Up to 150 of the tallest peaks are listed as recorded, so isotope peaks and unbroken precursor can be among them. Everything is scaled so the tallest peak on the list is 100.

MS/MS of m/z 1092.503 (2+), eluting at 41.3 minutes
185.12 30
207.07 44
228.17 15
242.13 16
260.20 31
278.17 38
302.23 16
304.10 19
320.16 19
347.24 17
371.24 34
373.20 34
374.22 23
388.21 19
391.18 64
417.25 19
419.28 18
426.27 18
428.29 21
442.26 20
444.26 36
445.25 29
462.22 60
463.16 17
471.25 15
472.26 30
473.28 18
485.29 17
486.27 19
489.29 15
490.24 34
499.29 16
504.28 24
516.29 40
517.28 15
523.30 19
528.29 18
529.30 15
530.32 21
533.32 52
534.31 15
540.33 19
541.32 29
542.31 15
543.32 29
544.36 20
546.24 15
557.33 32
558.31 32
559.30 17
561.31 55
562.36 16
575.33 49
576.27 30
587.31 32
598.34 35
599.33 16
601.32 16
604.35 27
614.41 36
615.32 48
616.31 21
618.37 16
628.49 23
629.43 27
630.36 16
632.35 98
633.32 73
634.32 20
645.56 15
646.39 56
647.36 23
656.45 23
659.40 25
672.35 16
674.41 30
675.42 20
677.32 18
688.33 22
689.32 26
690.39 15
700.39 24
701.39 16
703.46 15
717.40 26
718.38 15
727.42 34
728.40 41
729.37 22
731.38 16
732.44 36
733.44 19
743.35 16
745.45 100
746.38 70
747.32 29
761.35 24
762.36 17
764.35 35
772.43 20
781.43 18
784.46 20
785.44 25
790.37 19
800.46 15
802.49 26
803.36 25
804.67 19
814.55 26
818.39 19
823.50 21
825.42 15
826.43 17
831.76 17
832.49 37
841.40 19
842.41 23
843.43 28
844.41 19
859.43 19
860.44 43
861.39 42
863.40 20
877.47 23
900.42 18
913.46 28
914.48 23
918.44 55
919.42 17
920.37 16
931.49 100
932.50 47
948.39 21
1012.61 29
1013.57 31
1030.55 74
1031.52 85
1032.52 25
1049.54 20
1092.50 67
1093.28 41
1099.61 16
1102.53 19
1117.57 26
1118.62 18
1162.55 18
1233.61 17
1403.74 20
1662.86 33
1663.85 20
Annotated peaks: y2 +GM = 207.07, y3 +A = 278.17, y4 +I = 391.18, y8 = 781.43, b3 +AVG = 228.17, b5 +FD = 490.24, b6 +A = 561.31, b7 +A = 632.35, b8 +L = 745.45, b9 +G = 802.49, b10 +E = 931.49, b11 +V = 1030.55, b12 +S = 1117.57, b15 +TGQ = 1403.74, b18 +SDG = 1662.86, y3-H2O = 260.20, y4-H2O = 373.20, y5-H2O = 504.28, y10-H2O = 948.39, b5-H2O = 472.26, b6-H2O = 543.32, b7-H2O = 614.41, b8-H2O = 727.42, b9-H2O = 784.46, b10-H2O = 913.46, b11-H2O = 1012.61, b12-H2O = 1099.61, a4 = 347.24, a5 = 462.22, a6 = 533.32, a7 = 604.35, a8 = 717.40, b6 isotope = 562.36, b10 isotope = 932.50, b12 isotope = 1118.62, b18 isotope = 1663.85
Interpretation: AVGFDAALGEVSTGQSDGMIAGM
Match probability: 99%
Modified residues: none
Elemental formula: C91H146N24O34S2
Intensity explained: 32%
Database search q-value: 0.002
Cleavage: one end was not made by the enzyme
Order not fixed by the main ion series: A1-G3, F4-D5, T13-Q15, S16-G18, G22-M23

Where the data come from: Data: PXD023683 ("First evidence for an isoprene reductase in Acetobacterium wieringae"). Pooled cell aggregates bead-beaten, 30 kDa filter washed, FASP with DTT/iodoacetamide and trypsin; nanoLC C18 30 min gradient, Orbitrap Fusion Lumos positive ESI data-dependent acquisition, label-free. Sample details: organism: enrichment culture (Acetobacterium wieringae and Comamonas sp.); material: cells; medium: H2/bicarbonate minimal medium; treatment: isoprene; time: 10 days. The protease used was trypsin. Instrument used: Orbitrap Fusion Lumos. Fragmentation used: HCD. Fragment m/z values are accurate only to about 0.5.